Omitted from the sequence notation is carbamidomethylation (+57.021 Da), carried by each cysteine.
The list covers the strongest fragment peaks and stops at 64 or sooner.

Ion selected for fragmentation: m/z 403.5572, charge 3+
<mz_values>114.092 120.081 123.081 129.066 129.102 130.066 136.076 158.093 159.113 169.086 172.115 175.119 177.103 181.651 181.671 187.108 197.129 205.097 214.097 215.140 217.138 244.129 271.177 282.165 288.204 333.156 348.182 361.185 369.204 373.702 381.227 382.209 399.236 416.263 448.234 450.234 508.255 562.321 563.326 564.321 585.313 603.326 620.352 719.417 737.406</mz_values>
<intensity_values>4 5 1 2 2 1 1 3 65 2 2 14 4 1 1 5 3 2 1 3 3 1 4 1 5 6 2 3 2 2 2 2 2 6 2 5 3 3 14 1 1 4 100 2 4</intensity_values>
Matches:
* MLLNPNHLTR (60%)
Neutral mass: 1207.650 Da
Ions assigned: {"y1-NH3": 158.09, "y1": 175.12, "a2": 217.14, "y6++": 369.20, "y6": 737.41}
Probable second peptide in the scan: SVGFQLR/2 at m/z 403.73, with b2 187.11, b3 244.13, y2 288.20, y3 416.26, y4 563.33, y5 620.35, y6 719.42

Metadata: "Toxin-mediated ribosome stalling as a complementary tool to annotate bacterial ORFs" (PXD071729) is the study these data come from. The sample was obtained from Mycobacterium tuberculosis H37Rv. The protein sample was treated with trypsin for digestion. Instrument: Orbitrap Eclipse.